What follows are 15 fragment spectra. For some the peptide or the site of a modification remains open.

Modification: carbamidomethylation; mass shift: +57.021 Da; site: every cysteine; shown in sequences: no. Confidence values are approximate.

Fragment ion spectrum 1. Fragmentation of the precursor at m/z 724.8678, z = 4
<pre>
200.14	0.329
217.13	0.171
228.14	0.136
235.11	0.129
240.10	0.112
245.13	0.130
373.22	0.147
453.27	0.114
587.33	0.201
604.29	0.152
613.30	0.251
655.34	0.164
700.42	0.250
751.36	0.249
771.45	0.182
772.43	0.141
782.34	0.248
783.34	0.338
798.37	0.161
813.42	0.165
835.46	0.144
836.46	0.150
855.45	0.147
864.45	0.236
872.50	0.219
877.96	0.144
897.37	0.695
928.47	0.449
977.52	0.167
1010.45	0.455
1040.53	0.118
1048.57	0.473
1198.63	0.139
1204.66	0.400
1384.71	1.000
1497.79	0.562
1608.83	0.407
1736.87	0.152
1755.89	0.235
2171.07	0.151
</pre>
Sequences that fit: no confident match

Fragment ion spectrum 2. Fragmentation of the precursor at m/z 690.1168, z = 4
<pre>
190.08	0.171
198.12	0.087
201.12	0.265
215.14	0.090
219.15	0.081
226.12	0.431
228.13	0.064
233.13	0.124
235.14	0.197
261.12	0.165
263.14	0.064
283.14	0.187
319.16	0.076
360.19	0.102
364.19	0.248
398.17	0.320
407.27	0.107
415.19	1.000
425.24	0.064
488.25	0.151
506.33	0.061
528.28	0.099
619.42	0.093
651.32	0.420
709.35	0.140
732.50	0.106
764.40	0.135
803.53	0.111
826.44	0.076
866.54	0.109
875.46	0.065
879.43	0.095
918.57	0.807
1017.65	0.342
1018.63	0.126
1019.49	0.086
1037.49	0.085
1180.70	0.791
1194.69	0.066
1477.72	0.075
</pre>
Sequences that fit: unknown

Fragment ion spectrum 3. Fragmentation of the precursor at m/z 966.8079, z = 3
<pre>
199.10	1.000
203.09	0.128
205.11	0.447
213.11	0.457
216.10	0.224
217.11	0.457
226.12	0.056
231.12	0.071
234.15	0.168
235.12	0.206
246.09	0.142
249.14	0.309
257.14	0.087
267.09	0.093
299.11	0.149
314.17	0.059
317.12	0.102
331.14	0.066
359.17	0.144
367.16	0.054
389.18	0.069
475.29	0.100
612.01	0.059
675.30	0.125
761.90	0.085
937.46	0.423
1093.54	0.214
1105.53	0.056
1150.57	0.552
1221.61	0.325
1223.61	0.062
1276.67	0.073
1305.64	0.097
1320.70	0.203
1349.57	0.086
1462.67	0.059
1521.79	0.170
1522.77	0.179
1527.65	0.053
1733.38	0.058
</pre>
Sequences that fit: not identified

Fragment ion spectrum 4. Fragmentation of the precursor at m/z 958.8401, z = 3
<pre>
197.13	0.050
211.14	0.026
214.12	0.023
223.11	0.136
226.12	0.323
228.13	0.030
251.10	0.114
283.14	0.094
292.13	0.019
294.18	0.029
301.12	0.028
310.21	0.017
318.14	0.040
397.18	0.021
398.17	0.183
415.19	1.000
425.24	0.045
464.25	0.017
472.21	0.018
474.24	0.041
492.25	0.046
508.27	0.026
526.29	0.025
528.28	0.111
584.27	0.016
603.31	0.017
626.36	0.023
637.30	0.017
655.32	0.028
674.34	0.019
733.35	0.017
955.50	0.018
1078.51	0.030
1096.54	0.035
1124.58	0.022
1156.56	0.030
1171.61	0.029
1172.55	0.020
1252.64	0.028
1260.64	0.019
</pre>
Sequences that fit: unknown

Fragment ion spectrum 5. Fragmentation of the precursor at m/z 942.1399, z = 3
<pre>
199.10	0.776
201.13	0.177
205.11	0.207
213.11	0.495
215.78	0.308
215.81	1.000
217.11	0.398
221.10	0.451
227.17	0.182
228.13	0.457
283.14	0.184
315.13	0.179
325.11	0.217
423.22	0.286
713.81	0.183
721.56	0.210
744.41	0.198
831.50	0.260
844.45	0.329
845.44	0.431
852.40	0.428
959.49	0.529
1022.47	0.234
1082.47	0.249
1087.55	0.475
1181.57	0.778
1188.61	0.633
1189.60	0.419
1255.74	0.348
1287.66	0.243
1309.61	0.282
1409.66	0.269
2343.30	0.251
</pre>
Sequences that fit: none found

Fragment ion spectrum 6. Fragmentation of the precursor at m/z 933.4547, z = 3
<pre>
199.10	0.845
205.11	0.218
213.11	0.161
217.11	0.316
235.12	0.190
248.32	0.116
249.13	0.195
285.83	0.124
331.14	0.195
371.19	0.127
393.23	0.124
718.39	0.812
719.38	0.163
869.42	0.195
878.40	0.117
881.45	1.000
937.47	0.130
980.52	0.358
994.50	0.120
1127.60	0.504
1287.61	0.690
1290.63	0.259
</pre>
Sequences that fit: none found

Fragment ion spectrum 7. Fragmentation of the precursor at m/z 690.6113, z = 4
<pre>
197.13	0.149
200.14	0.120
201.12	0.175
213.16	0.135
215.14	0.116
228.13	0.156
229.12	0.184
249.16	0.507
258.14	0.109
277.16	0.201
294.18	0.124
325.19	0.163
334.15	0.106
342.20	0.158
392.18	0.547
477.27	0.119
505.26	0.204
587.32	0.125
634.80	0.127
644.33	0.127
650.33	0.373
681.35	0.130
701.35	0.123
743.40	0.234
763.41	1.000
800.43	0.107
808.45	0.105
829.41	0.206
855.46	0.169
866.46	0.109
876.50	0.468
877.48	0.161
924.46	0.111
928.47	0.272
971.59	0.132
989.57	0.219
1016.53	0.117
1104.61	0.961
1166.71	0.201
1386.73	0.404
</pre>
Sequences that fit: no confident match

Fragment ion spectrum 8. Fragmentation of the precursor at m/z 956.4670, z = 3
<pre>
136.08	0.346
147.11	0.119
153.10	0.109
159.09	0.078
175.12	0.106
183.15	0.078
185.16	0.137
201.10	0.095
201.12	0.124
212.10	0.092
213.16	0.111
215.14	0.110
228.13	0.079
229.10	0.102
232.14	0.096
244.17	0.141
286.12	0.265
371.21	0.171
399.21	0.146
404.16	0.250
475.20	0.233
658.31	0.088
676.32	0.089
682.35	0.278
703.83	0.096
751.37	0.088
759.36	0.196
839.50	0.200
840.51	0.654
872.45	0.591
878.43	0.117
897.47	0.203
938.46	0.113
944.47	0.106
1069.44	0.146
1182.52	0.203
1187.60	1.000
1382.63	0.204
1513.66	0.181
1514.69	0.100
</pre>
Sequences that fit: no confident match

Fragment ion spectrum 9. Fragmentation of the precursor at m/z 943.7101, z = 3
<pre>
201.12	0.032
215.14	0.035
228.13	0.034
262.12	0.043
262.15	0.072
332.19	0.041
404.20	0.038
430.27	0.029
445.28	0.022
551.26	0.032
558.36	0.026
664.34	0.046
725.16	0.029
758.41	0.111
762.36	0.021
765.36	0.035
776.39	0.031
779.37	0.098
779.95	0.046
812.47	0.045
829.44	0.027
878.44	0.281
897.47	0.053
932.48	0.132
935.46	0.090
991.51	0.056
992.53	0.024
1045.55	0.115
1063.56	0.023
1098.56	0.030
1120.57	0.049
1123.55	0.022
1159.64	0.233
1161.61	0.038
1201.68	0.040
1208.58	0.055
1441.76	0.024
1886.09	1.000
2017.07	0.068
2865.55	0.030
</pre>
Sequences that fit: unassigned

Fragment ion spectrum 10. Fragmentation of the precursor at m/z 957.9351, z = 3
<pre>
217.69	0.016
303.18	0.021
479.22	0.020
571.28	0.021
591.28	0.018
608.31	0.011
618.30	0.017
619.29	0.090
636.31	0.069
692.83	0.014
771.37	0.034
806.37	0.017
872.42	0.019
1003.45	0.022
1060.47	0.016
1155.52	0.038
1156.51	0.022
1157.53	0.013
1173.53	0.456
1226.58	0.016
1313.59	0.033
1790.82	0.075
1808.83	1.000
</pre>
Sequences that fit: unknown

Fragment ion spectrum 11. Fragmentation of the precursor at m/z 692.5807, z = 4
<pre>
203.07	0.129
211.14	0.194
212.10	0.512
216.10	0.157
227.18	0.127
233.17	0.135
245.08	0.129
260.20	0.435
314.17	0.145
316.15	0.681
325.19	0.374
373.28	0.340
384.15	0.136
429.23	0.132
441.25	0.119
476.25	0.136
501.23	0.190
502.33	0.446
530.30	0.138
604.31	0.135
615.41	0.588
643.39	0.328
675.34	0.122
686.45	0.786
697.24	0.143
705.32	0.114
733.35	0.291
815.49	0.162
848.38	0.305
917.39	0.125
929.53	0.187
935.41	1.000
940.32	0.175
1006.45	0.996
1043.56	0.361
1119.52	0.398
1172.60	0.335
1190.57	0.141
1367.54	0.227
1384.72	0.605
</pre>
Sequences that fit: no reliable match

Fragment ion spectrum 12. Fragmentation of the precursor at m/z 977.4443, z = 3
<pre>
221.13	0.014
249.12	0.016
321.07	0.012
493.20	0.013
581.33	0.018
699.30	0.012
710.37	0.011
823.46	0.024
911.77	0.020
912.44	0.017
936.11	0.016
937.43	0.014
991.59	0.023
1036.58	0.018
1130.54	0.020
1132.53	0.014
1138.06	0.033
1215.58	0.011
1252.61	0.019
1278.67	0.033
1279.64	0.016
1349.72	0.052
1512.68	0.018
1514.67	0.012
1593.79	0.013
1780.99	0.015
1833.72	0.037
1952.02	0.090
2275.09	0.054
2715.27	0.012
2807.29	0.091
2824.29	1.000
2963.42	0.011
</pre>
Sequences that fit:
#1 CCTK[+42.0106]PESERM[+15.9949]PCTEDYLSLILNR (toss-up, 55%)
#2 something unlisted (toss-up, 45%)
Marked peaks: [(321.07, "b(2)"), (991.59, "y(8)"), (1593.79, "y(13)"), (2275.09, "y(19)-64")]

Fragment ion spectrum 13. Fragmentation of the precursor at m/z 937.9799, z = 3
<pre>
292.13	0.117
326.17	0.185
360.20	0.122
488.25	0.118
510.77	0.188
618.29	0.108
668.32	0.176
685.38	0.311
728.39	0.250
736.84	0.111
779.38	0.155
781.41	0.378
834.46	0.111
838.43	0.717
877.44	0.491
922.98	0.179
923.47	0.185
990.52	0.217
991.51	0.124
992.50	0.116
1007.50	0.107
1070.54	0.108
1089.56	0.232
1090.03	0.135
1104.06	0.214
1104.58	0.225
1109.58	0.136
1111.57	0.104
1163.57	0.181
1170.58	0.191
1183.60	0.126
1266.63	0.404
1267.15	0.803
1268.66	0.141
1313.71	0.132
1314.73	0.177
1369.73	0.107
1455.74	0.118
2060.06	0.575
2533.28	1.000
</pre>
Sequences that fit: no peptide assigned

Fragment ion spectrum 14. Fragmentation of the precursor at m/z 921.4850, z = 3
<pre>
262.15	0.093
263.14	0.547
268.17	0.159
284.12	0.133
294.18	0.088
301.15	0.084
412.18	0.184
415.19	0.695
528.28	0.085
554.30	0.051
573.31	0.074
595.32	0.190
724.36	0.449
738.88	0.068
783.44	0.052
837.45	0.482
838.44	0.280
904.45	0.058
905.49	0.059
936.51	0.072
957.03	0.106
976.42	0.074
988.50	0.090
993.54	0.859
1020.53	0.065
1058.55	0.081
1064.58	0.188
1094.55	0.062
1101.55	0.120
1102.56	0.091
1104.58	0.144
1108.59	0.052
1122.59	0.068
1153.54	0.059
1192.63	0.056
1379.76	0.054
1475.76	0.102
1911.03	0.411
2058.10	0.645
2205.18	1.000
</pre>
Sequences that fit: not identified

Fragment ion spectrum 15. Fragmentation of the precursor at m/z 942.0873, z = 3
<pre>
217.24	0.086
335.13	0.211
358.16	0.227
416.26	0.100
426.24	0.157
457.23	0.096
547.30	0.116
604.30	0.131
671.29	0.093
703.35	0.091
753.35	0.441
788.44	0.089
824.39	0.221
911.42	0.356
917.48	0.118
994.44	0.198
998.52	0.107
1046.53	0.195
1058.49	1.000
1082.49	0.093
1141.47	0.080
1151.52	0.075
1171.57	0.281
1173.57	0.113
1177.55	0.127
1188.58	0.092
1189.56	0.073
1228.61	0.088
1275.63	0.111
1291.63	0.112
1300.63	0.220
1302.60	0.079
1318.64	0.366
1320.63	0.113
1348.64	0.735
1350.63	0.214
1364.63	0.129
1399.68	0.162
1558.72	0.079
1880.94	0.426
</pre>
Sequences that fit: unassigned

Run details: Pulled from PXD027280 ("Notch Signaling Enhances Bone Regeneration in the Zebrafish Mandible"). Taxonomy: Danio rerio. The study asks how Notch signaling affects bone regeneration after mandibular injury in zebrafish, using pharmacological Notch inhibition and conditional transgenic Notch stimulation. Proteomics of the regenerating mandible tissue was used to examine how Notch shapes the metabolic landscape of the callus. Cleaved with trypsin. The data come from Q Exactive HF. Multiply charged fragments may be listed at their singly charged m/z, since the data were charge-deconvoluted.